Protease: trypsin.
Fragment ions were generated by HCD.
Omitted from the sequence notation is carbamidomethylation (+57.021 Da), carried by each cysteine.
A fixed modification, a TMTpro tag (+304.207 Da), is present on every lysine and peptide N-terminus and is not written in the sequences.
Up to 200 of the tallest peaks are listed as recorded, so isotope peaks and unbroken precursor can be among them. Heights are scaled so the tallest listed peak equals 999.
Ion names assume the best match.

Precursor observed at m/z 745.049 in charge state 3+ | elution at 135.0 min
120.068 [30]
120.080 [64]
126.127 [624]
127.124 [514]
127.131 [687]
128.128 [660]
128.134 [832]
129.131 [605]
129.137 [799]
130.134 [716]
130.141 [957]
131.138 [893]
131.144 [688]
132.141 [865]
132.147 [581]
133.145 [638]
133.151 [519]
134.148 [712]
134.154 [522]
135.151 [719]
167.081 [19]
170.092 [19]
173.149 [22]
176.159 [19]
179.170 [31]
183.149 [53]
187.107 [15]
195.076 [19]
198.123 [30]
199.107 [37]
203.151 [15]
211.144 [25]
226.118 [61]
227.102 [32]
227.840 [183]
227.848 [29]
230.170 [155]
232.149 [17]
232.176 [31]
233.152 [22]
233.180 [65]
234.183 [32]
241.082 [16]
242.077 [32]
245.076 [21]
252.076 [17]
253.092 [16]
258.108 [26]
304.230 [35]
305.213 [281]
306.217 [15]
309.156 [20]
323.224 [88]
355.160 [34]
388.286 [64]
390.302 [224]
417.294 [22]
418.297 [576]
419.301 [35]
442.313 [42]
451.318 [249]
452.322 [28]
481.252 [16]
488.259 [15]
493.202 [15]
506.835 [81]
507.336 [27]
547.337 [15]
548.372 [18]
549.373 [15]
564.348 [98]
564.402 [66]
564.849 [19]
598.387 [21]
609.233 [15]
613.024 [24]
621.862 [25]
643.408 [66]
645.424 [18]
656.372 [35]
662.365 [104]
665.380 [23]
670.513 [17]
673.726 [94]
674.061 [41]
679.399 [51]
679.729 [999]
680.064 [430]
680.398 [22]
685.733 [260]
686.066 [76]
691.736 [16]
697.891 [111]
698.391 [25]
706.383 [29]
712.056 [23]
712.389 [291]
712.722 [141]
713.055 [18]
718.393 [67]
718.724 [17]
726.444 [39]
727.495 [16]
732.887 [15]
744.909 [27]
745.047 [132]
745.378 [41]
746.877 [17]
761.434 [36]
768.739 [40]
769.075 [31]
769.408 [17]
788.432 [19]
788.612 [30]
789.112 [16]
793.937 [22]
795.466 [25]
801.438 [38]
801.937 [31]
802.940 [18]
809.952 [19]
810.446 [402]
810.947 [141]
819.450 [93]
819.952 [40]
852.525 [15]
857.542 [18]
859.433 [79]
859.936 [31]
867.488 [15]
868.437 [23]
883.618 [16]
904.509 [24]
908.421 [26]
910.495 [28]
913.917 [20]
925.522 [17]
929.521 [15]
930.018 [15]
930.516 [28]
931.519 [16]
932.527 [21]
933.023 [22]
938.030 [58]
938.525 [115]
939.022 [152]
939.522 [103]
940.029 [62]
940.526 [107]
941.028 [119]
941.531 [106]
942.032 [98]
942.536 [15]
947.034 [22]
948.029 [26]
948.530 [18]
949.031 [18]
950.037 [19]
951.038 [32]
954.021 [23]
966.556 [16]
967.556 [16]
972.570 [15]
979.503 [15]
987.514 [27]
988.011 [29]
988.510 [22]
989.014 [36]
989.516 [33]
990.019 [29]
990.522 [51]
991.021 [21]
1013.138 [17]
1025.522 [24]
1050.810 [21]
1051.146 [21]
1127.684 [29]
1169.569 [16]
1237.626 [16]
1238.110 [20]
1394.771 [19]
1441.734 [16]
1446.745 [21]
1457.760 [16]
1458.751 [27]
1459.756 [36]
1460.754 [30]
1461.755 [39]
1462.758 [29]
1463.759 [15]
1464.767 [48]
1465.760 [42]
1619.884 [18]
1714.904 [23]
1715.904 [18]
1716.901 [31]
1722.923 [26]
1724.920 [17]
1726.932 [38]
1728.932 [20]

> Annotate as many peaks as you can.
126.127 is reporter; 127.124 is reporter; 127.131 is reporter; 128.128 is reporter; 128.134 is reporter; 129.131 is reporter; 129.137 is reporter; 130.134 is reporter; 130.141 is reporter; 131.138 is reporter; 131.144 is reporter; 132.141 is reporter; 132.147 is reporter; 133.145 is reporter; 133.151 is reporter; 134.148 is reporter; 134.154 is reporter; 135.151 is reporter; 305.213 is intact tag; 306.217 is intact tag isotope; 390.302 is a1; 418.297 is b1; 419.301 is b1 isotope; 442.313 is y2^2+; 451.318 is y1; 452.322 is y1 isotope; 506.835 is y3^2+; 507.336 is y3^2+ isotope; 564.348 is y4^2+; 564.849 is y4^2+ isotope; 621.862 is y5^2+; 643.408 is b3; 656.372 is y6-H3PO4^2+; 712.389 is prec-H3PO4^3+; 712.722 is prec-H3PO4^3+ isotope; 713.055 is prec-H3PO4^3+ 2nd isotope; 726.444 is b4-H3PO4; 745.047 is prec^3+; 745.378 is prec^3+ isotope; 746.877 is y7-H3PO4^2+; 859.433 is y9-H3PO4^2+; 859.936 is y9-H3PO4^2+ isotope; 883.618 is y2; 908.421 is y9^2+; 1127.684 is y4

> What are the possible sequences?
LPQT[Phospho]S[Phospho]DDEKK
Estimated confidence: very strong, 99%